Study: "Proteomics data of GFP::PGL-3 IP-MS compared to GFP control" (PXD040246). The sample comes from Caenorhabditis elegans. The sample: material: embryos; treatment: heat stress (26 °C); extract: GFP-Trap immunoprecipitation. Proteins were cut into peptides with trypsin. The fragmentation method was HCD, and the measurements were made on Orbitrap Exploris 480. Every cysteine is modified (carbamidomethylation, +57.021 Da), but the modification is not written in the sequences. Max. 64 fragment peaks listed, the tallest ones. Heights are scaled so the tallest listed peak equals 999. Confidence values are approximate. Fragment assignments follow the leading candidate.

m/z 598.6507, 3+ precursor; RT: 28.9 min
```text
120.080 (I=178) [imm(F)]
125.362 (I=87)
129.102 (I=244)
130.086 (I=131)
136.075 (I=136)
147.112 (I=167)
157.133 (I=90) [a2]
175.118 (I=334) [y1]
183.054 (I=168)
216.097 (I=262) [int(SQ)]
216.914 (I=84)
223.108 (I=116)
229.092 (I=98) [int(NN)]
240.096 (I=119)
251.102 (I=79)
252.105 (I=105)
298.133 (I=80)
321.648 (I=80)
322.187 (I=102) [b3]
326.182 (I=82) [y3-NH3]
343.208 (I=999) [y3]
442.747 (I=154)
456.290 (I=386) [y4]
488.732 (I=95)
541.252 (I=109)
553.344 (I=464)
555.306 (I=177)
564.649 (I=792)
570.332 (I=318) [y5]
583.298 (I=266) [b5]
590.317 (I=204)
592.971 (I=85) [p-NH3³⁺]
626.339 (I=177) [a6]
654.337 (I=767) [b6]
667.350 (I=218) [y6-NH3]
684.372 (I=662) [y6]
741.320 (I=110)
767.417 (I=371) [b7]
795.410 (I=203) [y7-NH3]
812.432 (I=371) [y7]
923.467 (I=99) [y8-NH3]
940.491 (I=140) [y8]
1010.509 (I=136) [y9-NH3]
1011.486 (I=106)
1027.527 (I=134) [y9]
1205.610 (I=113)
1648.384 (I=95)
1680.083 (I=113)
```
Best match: IAHNFAISQQNNLPAR (99%)
Calculated monoisotopic mass: 1792.9333 Da
Precursor mass error: -1.7 ppm
Bond coverage: 11 of 15
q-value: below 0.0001
Protein match: Inositol polyphosphate-4-phosphatase (inpp-4b, Q21623)
Protein positions: 167-182
Species: Caenorhabditis elegans
Observed mass: 1792.930 Da
Order not shown by the fragments: I1-H3, N4-F5, P14-A15